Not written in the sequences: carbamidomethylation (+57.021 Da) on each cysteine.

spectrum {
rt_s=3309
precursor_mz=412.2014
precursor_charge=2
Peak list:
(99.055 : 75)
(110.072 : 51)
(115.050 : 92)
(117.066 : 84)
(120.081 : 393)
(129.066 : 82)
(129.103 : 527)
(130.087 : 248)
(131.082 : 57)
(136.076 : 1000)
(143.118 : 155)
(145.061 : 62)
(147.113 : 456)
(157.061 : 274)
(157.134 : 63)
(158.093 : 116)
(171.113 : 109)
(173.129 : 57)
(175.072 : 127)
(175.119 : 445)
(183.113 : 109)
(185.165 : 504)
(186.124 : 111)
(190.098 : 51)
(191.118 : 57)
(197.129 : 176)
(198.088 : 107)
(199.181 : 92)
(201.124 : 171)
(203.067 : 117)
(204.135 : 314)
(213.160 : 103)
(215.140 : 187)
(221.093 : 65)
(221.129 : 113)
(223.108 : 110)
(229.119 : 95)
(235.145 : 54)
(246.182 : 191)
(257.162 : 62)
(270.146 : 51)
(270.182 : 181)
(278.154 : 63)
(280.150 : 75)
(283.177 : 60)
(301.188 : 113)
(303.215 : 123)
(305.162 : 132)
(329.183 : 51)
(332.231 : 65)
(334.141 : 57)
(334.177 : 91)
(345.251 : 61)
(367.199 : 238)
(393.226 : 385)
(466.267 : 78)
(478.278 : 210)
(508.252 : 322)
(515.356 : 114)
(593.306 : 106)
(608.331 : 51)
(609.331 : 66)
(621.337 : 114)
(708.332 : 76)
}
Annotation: 175.119 is y1 +R; 393.226 is y3 +AF; 508.252 is y4 +D; 621.337 is y5 +I; 203.067 is b2 +SD; 158.093 is y1-NH3; 305.162 is y2-NH3; 175.072 is a2; 334.141 is internal-DAF; 120.081 is imm F
Sequence: SDIDAFR (very high, 98%)
Mass error: +1.3 ppm
Matched intensity: 22%
Backbone bonds with an ion: 4 of 6
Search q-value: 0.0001
Taxon: Fusobacterium nucleatum
Precursor neutral mass: 822.388 Da
Order taken from the database: S1-D2, A5-F6

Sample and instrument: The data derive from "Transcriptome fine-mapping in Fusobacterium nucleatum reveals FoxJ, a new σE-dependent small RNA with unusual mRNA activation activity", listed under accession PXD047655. This sample is of Fusobacterium nucleatum subsp. nucleatum ATCC 23726 origin. Sample details: strain: ATCC 23726; material: cells; genome: NZ_CP028109.1. Proteins were proteolysed with trypsin. Data were collected with HCD fragmentation on Orbitrap Fusion.